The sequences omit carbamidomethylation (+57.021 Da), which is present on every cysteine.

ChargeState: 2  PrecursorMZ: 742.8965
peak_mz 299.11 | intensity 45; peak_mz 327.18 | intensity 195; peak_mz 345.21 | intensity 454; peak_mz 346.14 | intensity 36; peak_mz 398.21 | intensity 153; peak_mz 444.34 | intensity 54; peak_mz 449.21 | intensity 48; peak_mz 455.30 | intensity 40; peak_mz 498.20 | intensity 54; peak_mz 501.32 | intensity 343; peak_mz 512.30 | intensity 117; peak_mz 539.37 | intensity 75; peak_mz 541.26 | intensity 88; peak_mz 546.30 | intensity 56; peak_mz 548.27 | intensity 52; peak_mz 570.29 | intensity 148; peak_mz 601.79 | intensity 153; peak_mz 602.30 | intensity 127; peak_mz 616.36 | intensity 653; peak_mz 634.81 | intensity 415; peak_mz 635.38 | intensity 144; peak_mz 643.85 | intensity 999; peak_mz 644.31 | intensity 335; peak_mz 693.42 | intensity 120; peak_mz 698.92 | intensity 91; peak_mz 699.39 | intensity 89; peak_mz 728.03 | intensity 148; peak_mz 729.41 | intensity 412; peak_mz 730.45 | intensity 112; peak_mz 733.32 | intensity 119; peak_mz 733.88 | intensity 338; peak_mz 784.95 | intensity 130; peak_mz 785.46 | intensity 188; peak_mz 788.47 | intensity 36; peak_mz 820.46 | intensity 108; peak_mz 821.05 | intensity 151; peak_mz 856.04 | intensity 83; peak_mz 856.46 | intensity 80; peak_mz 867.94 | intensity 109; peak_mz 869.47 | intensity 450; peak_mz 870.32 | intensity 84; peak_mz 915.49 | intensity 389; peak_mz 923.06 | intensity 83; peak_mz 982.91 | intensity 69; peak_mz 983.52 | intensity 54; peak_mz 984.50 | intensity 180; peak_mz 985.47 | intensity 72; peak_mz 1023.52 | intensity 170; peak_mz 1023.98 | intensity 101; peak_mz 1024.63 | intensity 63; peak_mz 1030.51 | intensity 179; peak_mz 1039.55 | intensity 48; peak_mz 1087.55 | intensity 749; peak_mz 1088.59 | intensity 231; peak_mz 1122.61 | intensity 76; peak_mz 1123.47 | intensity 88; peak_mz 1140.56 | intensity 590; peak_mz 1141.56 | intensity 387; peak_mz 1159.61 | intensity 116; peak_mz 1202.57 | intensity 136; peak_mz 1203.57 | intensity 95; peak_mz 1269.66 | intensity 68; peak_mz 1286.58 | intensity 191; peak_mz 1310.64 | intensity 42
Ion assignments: y3 (345.21), y4 (444.34), y5 (501.32), y6 (616.36), y7 (729.41), y8 (915.49), y9 (1030.51), y10 (1087.55), y12 (1286.58), y12 2+ (643.85), y13 2+ (693.42), b3 (327.18), b4 (398.21), b5 (455.30), b6 (570.29), b8 (869.47), b9 (984.50), b11 (1140.56), b13 (1310.64), y8-H2O 2+ (449.21), y12-NH3 (1269.66), b10-H2O (1023.52), b11-H2O (1122.61), b11-NH3 (1123.47), a3 (299.11), parent-H2O 2+ (733.88), y7 13C (730.45), b8 13C (870.32), b9 13C (985.47), y10 13C (1088.59), b11 13C (1141.56)
Top hit: VVQAGDWIDGVGLR (confidence 0.99)
PTMs: none
Formula: C66H105N19O20
Monoisotopic mass: 1483.7783 Da
Residues whose order the peaks leave open: G12-L13

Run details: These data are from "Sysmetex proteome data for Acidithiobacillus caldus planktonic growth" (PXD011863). Source species: Acidithiobacillus caldus. Part of a biomining project studying planktonic and mineral-attached (biofilm) cells of acidophilic bacteria during chalcopyrite bioleaching, alone or in combinations and inoculation orders. This dataset holds proteomes of planktonic Acidithiobacillus caldus cells. Sample details: material: planktonic cells. Digestion protease: trypsin. Tandem mass spectra were obtained on LTQ Orbitrap Elite. The fragment scans are low resolution (about ±0.5 m/z).